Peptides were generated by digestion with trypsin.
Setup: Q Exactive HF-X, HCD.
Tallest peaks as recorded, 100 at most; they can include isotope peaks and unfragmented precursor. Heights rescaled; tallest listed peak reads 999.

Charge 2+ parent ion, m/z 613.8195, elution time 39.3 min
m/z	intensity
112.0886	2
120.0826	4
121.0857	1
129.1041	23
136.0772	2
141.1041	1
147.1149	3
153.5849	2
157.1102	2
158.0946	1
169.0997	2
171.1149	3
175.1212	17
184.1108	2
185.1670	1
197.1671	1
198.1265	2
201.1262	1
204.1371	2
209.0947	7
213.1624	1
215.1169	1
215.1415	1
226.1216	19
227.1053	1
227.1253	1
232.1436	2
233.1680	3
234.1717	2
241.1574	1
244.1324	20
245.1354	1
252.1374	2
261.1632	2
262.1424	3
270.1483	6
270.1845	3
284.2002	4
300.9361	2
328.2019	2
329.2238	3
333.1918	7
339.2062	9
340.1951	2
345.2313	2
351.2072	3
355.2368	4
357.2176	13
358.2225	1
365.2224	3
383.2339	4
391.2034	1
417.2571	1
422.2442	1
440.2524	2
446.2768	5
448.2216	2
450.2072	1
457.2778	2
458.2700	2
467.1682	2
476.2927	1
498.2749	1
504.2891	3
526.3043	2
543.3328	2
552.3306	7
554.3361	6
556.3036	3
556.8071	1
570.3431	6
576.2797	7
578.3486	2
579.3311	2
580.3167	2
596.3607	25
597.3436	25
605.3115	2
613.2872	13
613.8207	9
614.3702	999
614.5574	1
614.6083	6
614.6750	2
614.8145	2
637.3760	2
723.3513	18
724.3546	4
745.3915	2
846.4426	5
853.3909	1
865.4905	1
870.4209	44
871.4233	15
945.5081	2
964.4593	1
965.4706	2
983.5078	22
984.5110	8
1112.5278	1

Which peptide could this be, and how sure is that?
1) DKIFFQDSAR, 0.99

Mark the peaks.
y7 at 870.42; y8 at 983.51; b2 at 244.13; b2-H2O at 226.12; y6 at 723.35; y1 at 175.12; y7 isotope at 871.42; b3 at 357.22; p 2+ at 613.82; b3-H2O at 339.21; y8 isotope at 984.51; y5 at 576.28; y3 at 333.19; y6 isotope at 724.35; imm. F at 120.08; b4 at 504.29; int. IF-CO at 233.17; a3 at 329.22; y9 2+ at 556.30; y4 at 448.22; p-NH3 2+ at 605.31; int. IF at 261.16; y1-H2O at 157.11; imm. R-NH3 at 112.09; b3-NH3 at 340.20; y1-NH3 at 158.09; b2 isotope at 245.14; y7-NH3 at 853.39; b8-NH3 at 964.46; y9 2+ isotope at 556.81; b2-H2O isotope at 227.13; a4 at 476.29; b2-NH3 at 227.11; imm. F isotope at 121.09; b3 isotope at 358.22

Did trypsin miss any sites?
missed=1; after K2.

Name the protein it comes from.
LTA synthase family protein (C122C_0978, A0A9Q3SXR4, Leuconostoc gasicomitatum), residues 408 to 417.